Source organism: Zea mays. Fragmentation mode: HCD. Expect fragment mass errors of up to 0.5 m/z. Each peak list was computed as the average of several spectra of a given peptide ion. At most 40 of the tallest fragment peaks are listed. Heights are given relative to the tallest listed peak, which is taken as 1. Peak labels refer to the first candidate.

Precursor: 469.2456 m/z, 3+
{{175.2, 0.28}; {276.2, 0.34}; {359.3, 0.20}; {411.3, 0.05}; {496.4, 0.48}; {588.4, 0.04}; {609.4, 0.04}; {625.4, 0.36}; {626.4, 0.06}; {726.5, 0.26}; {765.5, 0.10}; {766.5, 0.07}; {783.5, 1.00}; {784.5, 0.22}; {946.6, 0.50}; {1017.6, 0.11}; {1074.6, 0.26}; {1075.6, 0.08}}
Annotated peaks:
175.2 → y1
359.3 → y3
496.4 → y4
625.4 → y5
726.5 → y6
783.5 → y7
946.6 → y8
1017.6 → y9
1074.6 → y10
765.5 → y7-H2O
626.4 → y5 M+1
784.5 → y7 M+1
1075.6 → y10 M+1
Call: LAFGAYGTEHAIR - very high, 99%
Modifications: none
Molecular formula: C64H96N18O18
Calculated mass: 1404.7150 Da